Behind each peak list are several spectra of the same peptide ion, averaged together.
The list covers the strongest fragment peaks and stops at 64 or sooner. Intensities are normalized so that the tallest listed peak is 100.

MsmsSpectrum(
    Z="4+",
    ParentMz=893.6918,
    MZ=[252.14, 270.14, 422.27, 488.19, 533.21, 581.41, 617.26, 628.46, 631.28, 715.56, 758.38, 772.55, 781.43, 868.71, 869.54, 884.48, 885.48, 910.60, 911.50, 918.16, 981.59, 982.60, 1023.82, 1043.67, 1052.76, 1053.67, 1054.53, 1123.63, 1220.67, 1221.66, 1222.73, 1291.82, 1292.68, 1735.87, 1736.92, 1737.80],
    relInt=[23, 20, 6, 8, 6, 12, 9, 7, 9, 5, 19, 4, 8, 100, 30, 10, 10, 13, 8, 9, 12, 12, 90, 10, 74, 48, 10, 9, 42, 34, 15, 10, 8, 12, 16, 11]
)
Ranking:
1. AAPMMQQPAQSNAAAPATVPSMEAPAAAEISGHIVR	highly likely, 90%
PTMs: none
Monoisotopic mass: 3570.7381 Da
Matched intensity: 55%
From protein: Biotin carboxyl carrier protein of acetyl-CoA carboxylase (accB, P0ABD8)
Protein positions: 49-84
Protein's organism: Escherichia coli
Peak assignments:
- 581.41: y5
- 628.46: b12++
- 758.38: b7
- 781.43: y7
- 868.71: y17++
- 910.60: y8
- 911.50: y8 isotope
- 918.16: y18++
- 981.59: y9
- 1043.67: y21-H2O++
- 1052.76: y21++ or y10
- 1123.63: y11
- 1220.67: y12
- 1221.66: y12 isotope
- 1291.82: y13
- 1292.68: y13 isotope
- 1735.87: y17
- 1736.92: y17 isotope

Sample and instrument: The sample comes from Escherichia coli. Fragmentation technique: HCD. Fragment masses are of low resolution, good to about 0.5 m/z.